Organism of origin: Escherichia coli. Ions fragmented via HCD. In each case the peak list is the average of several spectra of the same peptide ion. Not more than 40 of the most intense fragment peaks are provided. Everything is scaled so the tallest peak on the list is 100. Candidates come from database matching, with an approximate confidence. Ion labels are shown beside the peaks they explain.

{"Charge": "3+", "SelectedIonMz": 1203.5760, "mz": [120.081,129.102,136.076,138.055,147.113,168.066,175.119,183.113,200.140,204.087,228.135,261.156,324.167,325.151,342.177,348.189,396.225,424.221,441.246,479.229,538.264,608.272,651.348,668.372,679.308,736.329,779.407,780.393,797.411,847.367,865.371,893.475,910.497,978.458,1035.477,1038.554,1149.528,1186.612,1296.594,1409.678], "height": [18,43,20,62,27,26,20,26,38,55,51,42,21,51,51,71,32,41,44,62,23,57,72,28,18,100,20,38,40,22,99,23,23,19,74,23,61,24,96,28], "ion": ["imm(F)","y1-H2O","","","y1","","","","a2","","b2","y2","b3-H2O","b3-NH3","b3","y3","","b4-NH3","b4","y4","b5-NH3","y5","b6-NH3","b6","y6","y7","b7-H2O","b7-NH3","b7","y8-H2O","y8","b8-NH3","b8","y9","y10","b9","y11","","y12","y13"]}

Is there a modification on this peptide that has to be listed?
No, none.

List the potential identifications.
QVNVNLELQQSSQNQVDSSTIFNGIEGAEMSNK
Reliability: 0.99